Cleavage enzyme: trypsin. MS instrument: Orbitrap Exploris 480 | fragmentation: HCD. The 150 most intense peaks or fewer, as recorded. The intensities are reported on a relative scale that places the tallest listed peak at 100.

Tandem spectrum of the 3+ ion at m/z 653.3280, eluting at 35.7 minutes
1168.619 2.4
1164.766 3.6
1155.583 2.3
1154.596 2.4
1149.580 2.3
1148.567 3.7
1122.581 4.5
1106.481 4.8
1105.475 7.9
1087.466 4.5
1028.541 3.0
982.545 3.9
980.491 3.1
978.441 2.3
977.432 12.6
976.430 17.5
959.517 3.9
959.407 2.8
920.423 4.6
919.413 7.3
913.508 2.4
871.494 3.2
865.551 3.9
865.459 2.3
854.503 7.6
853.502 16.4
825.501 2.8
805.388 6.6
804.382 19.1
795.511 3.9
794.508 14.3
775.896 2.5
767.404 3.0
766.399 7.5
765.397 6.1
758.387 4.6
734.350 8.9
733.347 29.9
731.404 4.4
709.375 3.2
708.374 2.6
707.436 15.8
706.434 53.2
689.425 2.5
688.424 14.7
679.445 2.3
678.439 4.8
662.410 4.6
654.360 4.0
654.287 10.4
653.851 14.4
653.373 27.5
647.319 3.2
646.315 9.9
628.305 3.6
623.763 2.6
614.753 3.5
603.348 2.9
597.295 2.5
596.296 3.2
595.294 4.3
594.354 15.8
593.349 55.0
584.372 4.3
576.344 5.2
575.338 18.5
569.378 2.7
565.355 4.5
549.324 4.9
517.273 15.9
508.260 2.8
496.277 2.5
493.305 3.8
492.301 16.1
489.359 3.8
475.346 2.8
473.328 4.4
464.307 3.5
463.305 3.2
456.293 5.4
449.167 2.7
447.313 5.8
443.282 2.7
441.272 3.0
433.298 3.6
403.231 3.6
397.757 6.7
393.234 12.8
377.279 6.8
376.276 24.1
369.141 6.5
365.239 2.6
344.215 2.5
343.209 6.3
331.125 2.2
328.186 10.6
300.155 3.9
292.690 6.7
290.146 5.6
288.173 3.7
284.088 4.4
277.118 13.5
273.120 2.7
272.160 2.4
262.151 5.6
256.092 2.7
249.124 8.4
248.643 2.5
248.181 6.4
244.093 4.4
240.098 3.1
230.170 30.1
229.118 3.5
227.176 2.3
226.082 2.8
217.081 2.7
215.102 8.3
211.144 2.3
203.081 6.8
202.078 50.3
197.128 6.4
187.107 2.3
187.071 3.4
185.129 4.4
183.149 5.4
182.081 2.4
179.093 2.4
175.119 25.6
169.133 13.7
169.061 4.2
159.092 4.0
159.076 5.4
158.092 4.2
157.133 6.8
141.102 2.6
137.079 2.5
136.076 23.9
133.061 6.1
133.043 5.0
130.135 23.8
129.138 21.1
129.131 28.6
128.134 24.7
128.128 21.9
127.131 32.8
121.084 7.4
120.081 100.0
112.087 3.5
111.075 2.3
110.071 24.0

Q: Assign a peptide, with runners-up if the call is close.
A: [+229.1629]-YVTIFEGDASENLDR
How sure: 0.99
Next best: none close

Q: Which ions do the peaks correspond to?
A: 112.087 (immonium R-NH3), 120.081 (immonium F), 121.084 (immonium F M+1), 127.131 (reporter), 128.128 (reporter), 128.134 (reporter), 129.131 (reporter), 129.138 (reporter), 130.135 (reporter), 136.076 (immonium Y), 137.079 (immonium Y M+1), 158.092 (y1-NH3), 159.076 (AS internal), 169.061 (EG-H2O internal), 175.119 (y1), 187.071 (EG internal), 217.081 (SE internal), 226.082 (EN-H2O internal), 229.118 (LD internal), 230.170 (intact tag), 244.093 (EN internal), 249.124 (FE-CO internal), 273.120 (y2-NH3), 277.118 (FE internal), 290.146 (y2), 331.125 (SEN internal), 365.239 (a1), 393.234 (b1), 403.231 (y3), 449.167 (FEGD internal), 464.307 (a2), 492.301 (b2), 493.305 (b2 M+1), 517.273 (y4), 565.355 (a3), 575.338 (b3-H2O), 576.344 (b3-H2O M+1), 593.349 (b3), 594.354 (b3 M+1), 628.305 (y5-H2O), 646.315 (y5), 647.319 (y5 M+1), 678.439 (a4), 679.445 (a4 M+1), 688.424 (b4-H2O), 689.425 (b4-H2O M+1), 706.434 (b4), 707.436 (b4 M+1), 733.347 (y6), 734.350 (y6 M+1), 804.382 (y7), 805.388 (y7 M+1), 853.502 (b5), 854.503 (b5 M+1), 919.413 (y8), 920.423 (y8 M+1), 959.407 (y9-NH3), 976.430 (y9), 977.432 (y9 M+1), 978.441 (y9 M+2), 982.545 (b6), 1087.466 (y10-H2O), 1105.475 (y10), 1106.481 (y10 M+1), 1154.596 (b8)

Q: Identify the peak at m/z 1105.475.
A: m/z 1105.475 is due to y10, that is, the last 10 residues (EGDASENLDR), charge 1+.

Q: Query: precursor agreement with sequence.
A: Calculated m/z: 653.3283; error: -0.5 ppm.